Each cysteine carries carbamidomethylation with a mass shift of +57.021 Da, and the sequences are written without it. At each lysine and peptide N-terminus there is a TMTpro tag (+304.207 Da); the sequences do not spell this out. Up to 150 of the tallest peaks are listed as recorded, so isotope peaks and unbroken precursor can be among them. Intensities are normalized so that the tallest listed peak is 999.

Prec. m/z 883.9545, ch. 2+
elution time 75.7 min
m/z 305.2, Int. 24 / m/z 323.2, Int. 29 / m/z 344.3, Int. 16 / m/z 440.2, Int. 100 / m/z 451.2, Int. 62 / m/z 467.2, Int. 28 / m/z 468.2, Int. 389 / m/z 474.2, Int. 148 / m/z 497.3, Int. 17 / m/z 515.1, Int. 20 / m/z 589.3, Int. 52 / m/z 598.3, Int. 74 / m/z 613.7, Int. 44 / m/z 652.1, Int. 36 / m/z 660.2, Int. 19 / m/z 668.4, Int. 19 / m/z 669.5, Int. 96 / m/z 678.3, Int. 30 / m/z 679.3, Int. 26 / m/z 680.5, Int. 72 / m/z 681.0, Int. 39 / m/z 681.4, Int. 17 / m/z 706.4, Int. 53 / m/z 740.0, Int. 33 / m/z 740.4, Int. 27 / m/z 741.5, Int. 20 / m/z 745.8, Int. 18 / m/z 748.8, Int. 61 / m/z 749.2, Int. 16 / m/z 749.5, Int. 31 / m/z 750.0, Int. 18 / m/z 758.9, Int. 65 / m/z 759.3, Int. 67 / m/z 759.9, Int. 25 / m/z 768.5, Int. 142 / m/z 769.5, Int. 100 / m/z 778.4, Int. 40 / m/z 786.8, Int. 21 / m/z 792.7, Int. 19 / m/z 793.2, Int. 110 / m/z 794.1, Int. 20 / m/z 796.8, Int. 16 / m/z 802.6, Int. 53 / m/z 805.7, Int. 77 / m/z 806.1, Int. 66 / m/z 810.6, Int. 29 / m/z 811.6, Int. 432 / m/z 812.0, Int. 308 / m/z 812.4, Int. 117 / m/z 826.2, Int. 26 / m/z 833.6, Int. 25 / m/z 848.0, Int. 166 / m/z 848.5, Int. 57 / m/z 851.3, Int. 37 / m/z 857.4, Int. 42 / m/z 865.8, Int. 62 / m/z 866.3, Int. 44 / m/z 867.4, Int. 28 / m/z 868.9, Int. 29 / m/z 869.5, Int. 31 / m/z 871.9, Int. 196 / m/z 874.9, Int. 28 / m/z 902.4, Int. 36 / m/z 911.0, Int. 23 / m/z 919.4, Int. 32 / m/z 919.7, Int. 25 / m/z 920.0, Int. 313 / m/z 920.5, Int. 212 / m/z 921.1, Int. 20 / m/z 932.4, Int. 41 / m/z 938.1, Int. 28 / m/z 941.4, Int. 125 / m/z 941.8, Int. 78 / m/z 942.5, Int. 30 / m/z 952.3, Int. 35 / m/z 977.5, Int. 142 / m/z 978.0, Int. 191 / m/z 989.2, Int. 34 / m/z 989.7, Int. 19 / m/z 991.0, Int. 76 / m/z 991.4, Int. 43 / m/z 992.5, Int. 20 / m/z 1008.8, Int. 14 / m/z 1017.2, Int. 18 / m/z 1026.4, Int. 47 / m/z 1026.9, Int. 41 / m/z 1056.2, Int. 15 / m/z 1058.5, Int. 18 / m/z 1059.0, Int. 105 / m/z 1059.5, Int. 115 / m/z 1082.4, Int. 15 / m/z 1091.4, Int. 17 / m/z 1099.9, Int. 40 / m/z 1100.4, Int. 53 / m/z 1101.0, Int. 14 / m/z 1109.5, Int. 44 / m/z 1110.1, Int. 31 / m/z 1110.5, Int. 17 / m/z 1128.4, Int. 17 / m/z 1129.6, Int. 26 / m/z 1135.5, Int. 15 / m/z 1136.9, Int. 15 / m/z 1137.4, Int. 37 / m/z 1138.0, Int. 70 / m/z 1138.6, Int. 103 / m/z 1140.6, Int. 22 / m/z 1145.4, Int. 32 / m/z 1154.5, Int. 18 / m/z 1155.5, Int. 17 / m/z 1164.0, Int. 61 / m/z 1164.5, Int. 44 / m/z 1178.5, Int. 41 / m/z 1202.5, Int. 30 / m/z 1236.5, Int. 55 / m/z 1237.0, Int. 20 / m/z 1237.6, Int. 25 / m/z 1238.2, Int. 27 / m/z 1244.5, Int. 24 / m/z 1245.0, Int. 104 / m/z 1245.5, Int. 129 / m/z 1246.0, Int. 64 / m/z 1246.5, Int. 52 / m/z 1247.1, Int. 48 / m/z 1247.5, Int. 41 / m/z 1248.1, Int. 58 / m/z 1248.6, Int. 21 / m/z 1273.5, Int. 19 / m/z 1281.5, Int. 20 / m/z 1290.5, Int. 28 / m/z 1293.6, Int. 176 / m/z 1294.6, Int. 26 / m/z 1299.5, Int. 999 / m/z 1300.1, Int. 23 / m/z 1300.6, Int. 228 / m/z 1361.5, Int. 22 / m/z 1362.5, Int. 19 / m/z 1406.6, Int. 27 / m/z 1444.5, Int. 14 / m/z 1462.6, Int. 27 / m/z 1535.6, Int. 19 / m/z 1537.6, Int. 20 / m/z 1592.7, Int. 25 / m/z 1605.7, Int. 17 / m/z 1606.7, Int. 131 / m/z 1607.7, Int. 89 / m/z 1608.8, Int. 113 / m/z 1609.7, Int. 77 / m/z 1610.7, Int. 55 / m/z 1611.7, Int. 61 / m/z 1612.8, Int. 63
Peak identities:
| m/z | ion |
|---|---|
| 474.2 | y3 |
| 589.3 | y4 |
| 902.4 | y7 |
| 1145.4 | y10 |
| 1202.5 | y11 |
| 1299.5 | y12 |
| 468.2 | b1 |
| 778.4 | b5 |
| 952.3 | b7 |
| 1178.5 | b9 |
| 1293.6 | b10 |
| 1406.6 | b11 |
| 1592.7 | b12 |
| 440.2 | a1 |
| 1294.6 | b10 13C |
Peptide matches: {"YPGGVSSPEDLWR": "99%"}
Mods: only the fixed ones
Share of listed intensity explained: 22%
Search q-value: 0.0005
Protein: Malonyl CoA-acyl carrier protein transacylase (KY5_7338, A0A291QLG2)
Taxon: Streptomyces formicae
Measured neutral mass: 1765.894 Da
Order not fixed by the main ion series: G4-V5, P8-E9

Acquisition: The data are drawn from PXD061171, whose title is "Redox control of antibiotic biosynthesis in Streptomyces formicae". Sample species: Streptomyces formicae. Sample details: material: whole-cell biomass; medium: SFM agar; time: 5 days growth. The digesting enzyme was trypsin. Acquired on Orbitrap Eclipse with CID. Low-resolution MS/MS; allow 0.5 m/z on fragment masses.